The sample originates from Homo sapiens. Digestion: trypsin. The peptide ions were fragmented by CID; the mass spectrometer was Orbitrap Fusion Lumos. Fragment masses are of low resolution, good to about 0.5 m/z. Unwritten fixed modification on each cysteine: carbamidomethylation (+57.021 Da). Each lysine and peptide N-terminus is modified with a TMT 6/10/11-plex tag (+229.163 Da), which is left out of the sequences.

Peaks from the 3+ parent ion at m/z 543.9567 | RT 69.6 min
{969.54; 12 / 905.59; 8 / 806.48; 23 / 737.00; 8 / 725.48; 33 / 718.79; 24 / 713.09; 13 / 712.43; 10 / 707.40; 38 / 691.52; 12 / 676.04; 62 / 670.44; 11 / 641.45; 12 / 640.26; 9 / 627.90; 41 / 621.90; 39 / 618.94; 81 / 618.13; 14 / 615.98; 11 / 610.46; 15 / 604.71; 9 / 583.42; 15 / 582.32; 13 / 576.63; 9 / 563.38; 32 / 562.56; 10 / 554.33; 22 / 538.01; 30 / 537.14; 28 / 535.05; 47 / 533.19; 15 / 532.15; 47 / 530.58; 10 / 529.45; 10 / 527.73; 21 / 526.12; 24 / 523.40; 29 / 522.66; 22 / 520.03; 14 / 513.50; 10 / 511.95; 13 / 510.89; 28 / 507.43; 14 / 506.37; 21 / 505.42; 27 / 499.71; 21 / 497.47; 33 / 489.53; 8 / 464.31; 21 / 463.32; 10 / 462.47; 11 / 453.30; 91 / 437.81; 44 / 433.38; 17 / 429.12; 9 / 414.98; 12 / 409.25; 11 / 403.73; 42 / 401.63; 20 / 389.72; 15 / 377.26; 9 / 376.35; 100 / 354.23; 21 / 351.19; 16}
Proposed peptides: {"DSQM[Oxidation]VVDSFK": "99%"}
Modified residues: oxidation on M4
Molecular formula: C65[13C]8H118N14[15N]2O23S
Calculated monoisotopic mass: 1628.8486 Da
Precursor error: -0.2 ppm
Matched intensity: 40%
Cleavages seen: 6 of 9
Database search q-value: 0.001
Source protein: Formin-binding protein 1-like (FNBP1L, Q5T0N5)
Taxon: Homo sapiens
Neutral mass: 1628.848 Da
Residues the ladder does not order: D1-M4
Peak labels: 376.35 [y1] | 453.30 [b6++] | 618.94 [b9-H2O++] | 403.73 [b5++] | 627.90 [b9++] | 707.40 [b4] | 725.48 [y4] | 523.40 [y2] | 510.89 [b7++] | 505.42 [y2-H2O] | 806.48 [b5] | 554.33 [b8++] | 610.46 [y3] | 462.47 [y6++] | 377.26 [y1 iso1] | 905.59 [b6 or y6-H2O]